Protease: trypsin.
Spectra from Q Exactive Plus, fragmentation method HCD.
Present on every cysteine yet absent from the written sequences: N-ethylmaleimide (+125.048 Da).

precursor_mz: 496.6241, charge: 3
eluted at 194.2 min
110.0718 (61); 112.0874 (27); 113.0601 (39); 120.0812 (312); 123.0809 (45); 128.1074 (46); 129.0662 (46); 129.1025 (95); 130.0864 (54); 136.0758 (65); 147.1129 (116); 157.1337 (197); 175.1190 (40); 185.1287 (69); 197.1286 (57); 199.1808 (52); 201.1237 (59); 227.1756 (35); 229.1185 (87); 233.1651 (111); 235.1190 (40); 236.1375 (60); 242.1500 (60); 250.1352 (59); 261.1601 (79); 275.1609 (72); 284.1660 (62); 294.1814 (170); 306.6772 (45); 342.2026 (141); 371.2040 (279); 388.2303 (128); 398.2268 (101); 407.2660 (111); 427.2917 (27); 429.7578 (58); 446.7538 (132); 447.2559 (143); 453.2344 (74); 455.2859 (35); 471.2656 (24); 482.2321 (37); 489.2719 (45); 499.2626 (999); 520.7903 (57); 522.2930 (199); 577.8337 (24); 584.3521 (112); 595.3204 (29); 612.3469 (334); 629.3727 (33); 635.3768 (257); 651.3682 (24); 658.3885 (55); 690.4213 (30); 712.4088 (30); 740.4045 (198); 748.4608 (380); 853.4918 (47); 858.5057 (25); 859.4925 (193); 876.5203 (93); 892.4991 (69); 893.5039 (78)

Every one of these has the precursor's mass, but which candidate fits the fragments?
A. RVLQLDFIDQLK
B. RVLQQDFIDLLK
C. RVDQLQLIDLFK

Candidate C.

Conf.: secure, 99%
Identified fragments:
y1	147.1129
y2	294.1814
y3	407.2660
y4	522.2930
y5	635.3768
y6	748.4608
y7	876.5203
b3	371.2040
b4	499.2626
b4^2	250.1352
b5	612.3469
b5^2	306.6772
b6	740.4045
b7	853.4918
y1-H2O	129.1025
y1-NH3	130.0864
y7-H2O	858.5057
y7-NH3	859.4925
y7-H2O^2	429.7578
b2-NH3^2	120.0812
b4-NH3	482.2321
b5-NH3	595.3204
a4	471.2656
a5	584.3521
a6	712.4088
int. LI-CO	199.1808
int. ID-CO	201.1237
int. LI	227.1756
int. ID	229.1185
int. LF-CO	233.1651
int. QL	242.1500
int. LF	261.1601
int. LID	342.2026
int. LIDL	455.2859
int. IDLF	489.2719
imm R-NH3	112.0874